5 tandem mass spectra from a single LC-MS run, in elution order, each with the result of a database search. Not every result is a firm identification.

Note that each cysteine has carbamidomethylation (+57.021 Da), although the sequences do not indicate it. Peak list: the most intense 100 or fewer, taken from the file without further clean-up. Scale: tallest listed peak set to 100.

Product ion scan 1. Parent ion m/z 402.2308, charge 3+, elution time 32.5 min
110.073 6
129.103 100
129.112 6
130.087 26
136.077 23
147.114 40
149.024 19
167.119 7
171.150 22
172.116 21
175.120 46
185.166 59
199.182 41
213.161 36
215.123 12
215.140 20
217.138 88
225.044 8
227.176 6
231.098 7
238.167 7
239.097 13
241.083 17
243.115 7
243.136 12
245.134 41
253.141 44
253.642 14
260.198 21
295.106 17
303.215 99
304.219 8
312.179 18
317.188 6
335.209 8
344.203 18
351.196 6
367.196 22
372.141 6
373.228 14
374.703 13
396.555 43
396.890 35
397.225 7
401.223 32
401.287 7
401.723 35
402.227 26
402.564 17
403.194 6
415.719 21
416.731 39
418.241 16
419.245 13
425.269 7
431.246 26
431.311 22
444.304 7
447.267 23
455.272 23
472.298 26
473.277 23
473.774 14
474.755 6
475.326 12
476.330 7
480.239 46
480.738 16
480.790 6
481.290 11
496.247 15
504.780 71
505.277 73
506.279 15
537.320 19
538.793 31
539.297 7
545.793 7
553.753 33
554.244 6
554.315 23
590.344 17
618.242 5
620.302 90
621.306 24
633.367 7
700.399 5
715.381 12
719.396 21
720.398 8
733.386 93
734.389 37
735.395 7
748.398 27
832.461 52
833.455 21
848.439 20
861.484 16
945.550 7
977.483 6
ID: KMLVLDSDKR
Certainty: secure
Calculated mass: 1203.6645 Da
Protein's organism: Homo sapiens
Assigned peaks:
175.120  y(1)
303.215  y(2)
418.241  y(3)
505.277  y(4)
253.141  y(4)++
620.302  y(5)
733.386  y(6)
367.196  y(6)++
832.461  y(7)
416.731  y(7)++
945.550  y(8)
473.277  y(8)++
538.793  y(9)++
373.228  b(3)
472.298  b(4)
700.399  b(6)
715.381  y(6)-H2O
243.115  b(2)-NH3
455.272  b(4)-NH3
444.304  a(4)
396.555  prec-NH3+++
344.203  int MLV
253.642  y(4)++ isotope
304.219  y(2) isotope
396.890  prec-NH3+++ isotope
397.225  prec-NH3+++ 2nd isotope
473.774  y(8)++ isotope
506.279  y(4) isotope
539.297  y(9)++ isotope
621.306  y(5) isotope
734.389  y(6) isotope
735.395  y(6) 2nd isotope

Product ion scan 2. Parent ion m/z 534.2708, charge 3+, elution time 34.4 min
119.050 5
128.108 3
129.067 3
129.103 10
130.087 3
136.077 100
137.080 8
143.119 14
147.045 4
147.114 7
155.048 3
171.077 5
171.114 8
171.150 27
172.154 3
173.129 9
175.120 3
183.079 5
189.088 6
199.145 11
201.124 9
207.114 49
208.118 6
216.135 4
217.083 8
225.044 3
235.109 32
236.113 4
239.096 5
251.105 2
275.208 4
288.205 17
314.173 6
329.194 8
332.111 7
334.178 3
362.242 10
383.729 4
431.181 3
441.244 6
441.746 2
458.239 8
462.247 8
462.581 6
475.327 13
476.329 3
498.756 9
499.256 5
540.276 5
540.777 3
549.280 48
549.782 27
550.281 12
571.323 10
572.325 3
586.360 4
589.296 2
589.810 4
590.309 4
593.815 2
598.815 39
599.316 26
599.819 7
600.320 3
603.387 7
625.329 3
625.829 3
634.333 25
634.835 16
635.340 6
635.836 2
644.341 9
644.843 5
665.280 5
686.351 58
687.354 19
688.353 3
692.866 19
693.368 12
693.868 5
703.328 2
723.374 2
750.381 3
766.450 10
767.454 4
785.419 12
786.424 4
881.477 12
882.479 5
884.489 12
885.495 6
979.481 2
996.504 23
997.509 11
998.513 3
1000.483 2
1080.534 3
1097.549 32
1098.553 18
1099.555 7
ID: [Acetyl]-KYAVTDDYQLSKQ
Certainty: outside chance
Assigned peaks:
171.114  b(1)
334.178  b(2)
129.067  y(1)-H2O
703.328  b(6)-NH3
143.119  a(1)
136.077  Imm-Y
137.080  Imm-Y isotope

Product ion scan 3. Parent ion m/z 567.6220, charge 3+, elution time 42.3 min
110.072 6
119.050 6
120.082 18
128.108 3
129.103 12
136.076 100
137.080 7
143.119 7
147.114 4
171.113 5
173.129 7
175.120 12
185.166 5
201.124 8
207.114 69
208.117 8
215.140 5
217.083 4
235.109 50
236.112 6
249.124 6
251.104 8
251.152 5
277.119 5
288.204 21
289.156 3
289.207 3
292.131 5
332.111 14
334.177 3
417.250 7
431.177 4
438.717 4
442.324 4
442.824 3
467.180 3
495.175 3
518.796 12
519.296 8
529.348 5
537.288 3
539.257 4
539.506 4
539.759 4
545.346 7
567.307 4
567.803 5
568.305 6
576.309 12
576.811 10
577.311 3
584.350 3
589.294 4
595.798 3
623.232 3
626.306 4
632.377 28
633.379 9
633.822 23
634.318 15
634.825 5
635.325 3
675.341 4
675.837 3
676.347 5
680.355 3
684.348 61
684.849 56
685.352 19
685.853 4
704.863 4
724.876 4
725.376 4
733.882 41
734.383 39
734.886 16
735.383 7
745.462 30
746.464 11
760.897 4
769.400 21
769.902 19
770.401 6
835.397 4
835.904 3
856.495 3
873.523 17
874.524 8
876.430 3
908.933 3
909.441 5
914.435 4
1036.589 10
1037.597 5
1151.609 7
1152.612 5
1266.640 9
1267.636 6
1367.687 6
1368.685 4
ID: YAVTDDYQLSKQ[Deamidated]VLG
Certainty: probable
Calculated mass: 1699.8305 Da
Protein's organism: Homo sapiens
Assigned peaks:
745.462  y(7)
873.523  y(8)
1036.589  y(9)
518.796  y(9)++
1151.609  y(10)
576.309  y(10)++
1266.640  y(11)
633.822  y(11)++
1367.687  y(12)
684.348  y(12)++
733.882  y(13)++
769.400  y(14)++
235.109  b(2)
334.177  b(3)
171.113  y(2)-H2O
856.495  y(8)-NH3
675.341  y(12)-H2O++
724.876  y(13)-H2O++
207.114  a(2)
173.129  int VT-CO
201.124  int VT
217.083  int TD
292.131  int YQ
332.111  int TDD
495.175  int TDDY
136.076  Imm-Y
137.080  Imm-Y isotope
208.117  a(2) isotope
236.112  b(2) isotope
519.296  y(9)++ isotope
576.811  y(10)++ isotope
577.311  y(10)++ 2nd isotope
675.837  y(12)-H2O++ isotope
684.849  y(12)++ isotope
685.352  y(12)++ 2nd isotope
685.853  y(12)++ 3rd isotope
725.376  y(13)-H2O++ isotope
734.383  y(13)++ isotope
734.886  y(13)++ 2nd isotope
735.383  y(13)++ 3rd isotope
746.464  y(7) isotope
769.902  y(14)++ isotope
770.401  y(14)++ 2nd isotope
874.524  y(8) isotope
1037.597  y(9) isotope
1152.612  y(10) isotope
1267.636  y(11) isotope
1368.685  y(12) isotope

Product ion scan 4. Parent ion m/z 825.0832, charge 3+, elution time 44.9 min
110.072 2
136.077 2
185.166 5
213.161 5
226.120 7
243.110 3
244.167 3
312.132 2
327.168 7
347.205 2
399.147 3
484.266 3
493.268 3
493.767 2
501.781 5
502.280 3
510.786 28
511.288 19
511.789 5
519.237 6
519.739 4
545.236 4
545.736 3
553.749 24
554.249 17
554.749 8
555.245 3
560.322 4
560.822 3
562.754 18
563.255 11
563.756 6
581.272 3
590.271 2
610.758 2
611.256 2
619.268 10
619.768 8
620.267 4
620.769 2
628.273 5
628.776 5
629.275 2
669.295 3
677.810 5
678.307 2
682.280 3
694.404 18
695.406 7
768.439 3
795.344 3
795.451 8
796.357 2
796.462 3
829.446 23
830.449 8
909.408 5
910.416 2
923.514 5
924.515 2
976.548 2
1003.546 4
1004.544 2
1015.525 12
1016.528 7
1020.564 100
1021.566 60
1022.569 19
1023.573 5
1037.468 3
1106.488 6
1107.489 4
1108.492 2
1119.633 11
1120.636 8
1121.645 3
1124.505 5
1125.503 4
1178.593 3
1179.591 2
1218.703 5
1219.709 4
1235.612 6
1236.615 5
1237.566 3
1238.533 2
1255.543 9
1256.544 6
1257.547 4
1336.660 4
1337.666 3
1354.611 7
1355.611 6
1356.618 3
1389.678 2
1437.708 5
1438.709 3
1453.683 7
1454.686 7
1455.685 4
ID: M[Oxidation]NHPWINQSMVVPQTPLHTAR
Certainty: secure
Calculated mass: 2472.2155 Da
Protein's organism: Homo sapiens
Assigned peaks:
347.205  y(3)
484.266  y(4)
694.404  y(6)
795.451  y(7)
923.514  y(8)
1020.564  y(9)
510.786  y(9)++
1119.633  y(10)
560.322  y(10)++
1218.703  y(11)
399.147  b(3)
682.280  b(5)
909.408  b(7)
1037.468  b(8)
519.237  b(8)++
1124.505  b(9)
562.754  b(9)++
1255.543  b(10)
628.273  b(10)++
1354.611  b(11)
677.810  b(11)++
1453.683  b(12)
1003.546  y(9)-NH3
501.781  y(9)-H2O++
1106.488  b(9)-H2O
553.749  b(9)-H2O++
619.268  b(10)-H2O++
669.295  b(11)-NH3++
1389.678  b(12)-CH4SO
226.120  int PQ
243.110  int NQ
327.168  int PQT
110.072  Imm-H
502.280  y(9)-H2O++ isotope
511.288  y(9)++ isotope
511.789  y(9)++ 2nd isotope
519.739  b(8)++ isotope
554.249  b(9)-H2O++ isotope
554.749  b(9)-H2O++ 2nd isotope
555.245  b(9)-H2O++ 3rd isotope
560.822  y(10)++ isotope
563.255  b(9)++ isotope
563.756  b(9)++ 2nd isotope
619.768  b(10)-H2O++ isotope
620.267  b(10)-H2O++ 2nd isotope
620.769  b(10)-H2O++ 3rd isotope
628.776  b(10)++ isotope
629.275  b(10)++ 2nd isotope
678.307  b(11)++ isotope
695.406  y(6) isotope
910.416  b(7) isotope
924.515  y(8) isotope
1004.544  y(9)-NH3 isotope
1021.566  y(9) isotope
1022.569  y(9) 2nd isotope
1023.573  y(9) 3rd isotope
1107.489  b(9)-H2O isotope
1108.492  b(9)-H2O 2nd isotope
1120.636  y(10) isotope
1121.645  y(10) 2nd isotope
1125.503  b(9) isotope
1219.709  y(11) isotope
1256.544  b(10) isotope
1257.547  b(10) 2nd isotope
1355.611  b(11) isotope
1356.618  b(11) 2nd isotope
1454.686  b(12) isotope
1455.685  b(12) 2nd isotope
Likely co-fragmented peptide: VLTTGYWPTQSATPK (2+, m/z 825.43): b(2) 213.161, y(2) 244.167, y(8) 829.446, y(9) 1015.525, y(10) 1178.593, y(11) 1235.612, y(12) 1336.660, y(13) 1437.708

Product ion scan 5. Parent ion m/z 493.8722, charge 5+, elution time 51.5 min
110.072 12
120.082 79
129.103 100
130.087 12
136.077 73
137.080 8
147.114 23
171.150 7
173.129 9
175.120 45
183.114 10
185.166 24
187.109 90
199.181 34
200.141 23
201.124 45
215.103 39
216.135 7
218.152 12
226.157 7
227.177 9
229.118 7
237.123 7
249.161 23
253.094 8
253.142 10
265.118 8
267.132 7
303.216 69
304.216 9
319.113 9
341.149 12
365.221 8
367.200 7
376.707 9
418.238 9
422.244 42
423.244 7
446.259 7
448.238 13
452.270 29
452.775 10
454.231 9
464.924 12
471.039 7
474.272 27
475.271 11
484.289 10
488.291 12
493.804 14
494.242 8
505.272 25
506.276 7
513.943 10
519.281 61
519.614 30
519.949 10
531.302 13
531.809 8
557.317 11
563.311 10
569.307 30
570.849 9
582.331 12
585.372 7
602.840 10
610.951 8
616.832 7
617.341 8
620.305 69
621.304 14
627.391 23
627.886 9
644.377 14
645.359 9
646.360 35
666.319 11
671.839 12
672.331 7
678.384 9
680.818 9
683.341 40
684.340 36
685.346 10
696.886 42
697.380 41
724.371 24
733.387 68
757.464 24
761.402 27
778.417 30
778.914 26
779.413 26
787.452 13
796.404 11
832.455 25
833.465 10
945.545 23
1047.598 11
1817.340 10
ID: ILAHLWHLGYSPEDIIGNIFR isolated at M+1
Certainty: uncertain
Other contenders: VTTTKKTITTTEIMNKPEETAK (outside chance)
The fragments do not clearly separate these candidates.
Assigned peaks (top candidate):
175.120  y(1)
474.272  y(8)++
227.177  b(2)
602.840  b(10)++
646.360  b(11)++
199.181  a(2)
110.072  Imm-H
120.082  Imm-F
136.077  Imm-Y
137.080  Imm-Y isotope

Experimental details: Source organism: Homo sapiens. Fragmentation: HCD.